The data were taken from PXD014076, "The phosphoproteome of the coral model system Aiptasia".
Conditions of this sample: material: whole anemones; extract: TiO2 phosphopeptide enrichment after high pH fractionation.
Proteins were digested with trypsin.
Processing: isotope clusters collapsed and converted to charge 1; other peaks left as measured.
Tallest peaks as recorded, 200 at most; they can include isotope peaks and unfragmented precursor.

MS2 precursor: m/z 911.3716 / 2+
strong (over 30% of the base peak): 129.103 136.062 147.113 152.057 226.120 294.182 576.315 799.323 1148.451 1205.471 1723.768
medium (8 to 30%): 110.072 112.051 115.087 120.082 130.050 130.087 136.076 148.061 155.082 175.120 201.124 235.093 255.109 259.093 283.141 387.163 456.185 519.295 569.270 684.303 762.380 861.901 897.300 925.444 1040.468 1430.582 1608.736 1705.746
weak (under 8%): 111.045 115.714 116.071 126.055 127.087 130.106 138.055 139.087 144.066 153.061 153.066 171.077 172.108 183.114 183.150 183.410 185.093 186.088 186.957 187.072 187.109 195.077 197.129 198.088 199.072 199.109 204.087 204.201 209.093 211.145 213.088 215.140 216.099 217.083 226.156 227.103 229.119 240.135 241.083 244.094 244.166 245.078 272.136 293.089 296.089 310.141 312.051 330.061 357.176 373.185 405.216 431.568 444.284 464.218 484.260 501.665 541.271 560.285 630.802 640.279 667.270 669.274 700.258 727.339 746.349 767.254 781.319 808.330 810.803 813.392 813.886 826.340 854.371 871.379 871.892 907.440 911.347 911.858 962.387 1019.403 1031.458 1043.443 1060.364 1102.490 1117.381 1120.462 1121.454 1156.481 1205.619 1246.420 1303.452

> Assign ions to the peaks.
y1 +K (147.11), y2 +F (294.18), y4 +PQ (519.30), y5 +G (576.32), y7 +GE (762.38), y8 +Y (925.44), y9 +D (1040.47), b2 +DR (272.14), b3 +D (387.16), b7 (897.30), b8 +Y (1060.36), b9 +G (1117.38), b10 +E (1246.42), b11 +G (1303.45), y1-H2O (129.10), y1-NH3 (130.09), y3-NH3 (405.22), y8-H2O (907.44), y14-H3PO4 (1608.74), b2-NH3 (255.11), b4-H3PO4 (456.19), b5-H3PO4 (569.27), b6-H3PO4 (684.30), b7-H3PO4 (799.32), b8-H3PO4 (962.39), b9-H3PO4 (1019.40), b10-H3PO4 (1148.45), b11-H3PO4 (1205.47), b13-H3PO4 (1430.58), GP-CO internal (127.09), GP internal (155.08), GE internal (187.07), LD-CO internal (201.12), PQ internal (226.12), LD internal (229.12), GEG internal (244.09), GPQ internal (283.14), PQF internal (373.19), immonium F (120.08), immonium Y (136.08), y1-H2O iso1 (130.11)

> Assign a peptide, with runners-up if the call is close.
* DRDS[+79.9663]LDDYGEGPQFK (prob. 99%)